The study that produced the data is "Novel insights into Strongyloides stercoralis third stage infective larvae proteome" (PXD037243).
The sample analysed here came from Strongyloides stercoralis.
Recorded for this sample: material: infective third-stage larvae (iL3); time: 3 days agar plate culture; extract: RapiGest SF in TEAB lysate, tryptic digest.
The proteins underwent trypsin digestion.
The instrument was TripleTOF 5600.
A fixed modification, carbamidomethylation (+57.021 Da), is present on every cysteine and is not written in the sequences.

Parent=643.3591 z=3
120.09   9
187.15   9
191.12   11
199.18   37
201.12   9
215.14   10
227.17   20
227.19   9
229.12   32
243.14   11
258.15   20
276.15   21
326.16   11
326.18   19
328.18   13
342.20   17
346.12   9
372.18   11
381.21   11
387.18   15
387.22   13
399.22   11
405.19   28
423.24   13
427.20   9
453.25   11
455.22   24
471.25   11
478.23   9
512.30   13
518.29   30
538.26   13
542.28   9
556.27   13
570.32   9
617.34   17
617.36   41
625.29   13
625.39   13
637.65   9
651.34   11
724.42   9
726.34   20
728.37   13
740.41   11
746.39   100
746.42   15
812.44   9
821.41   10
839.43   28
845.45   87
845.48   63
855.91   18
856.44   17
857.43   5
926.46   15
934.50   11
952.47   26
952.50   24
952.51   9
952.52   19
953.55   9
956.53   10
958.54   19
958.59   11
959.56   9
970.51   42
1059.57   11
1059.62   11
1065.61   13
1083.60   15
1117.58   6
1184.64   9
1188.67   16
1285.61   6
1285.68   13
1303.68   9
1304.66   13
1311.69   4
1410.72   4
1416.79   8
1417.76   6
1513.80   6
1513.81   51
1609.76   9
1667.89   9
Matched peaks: y2 +EK (276.15) | y3 +E (405.19) | y4 +I (518.29) | y5 +V (617.36) | y6 +E (746.39) | y7 +V (845.45) | y7^2+ (423.24) | y8 +I (958.54) | y9 +T (1059.57) | y11 +DE (1303.68) | y13 +PI (1513.80) | b2 +LI (227.17) | b5 +TSP (512.30) | b6 +I (625.39) | b7 +D (740.41) | b9 +ET (970.51) | b10 +I (1083.60) | b12 +VE (1311.69) | y2-18 (258.15) | y6-18 (728.37) | y11-18 (1285.68) | b9-18 (952.50) | a2 (199.18) | internal ID-28 (201.12) | internal IT (215.14) | internal ID (229.12) | internal IVE (342.20) | internal DET (346.12) | internal ITSP (399.22) | internal EVIE (471.25)
Possible identities:
  LITSPIDETIVEVIEEK [99%]
Theoretical neutral mass: 1927.0401 Da
Matched intensity: 48%
Precursor neutral mass: 1927.055 Da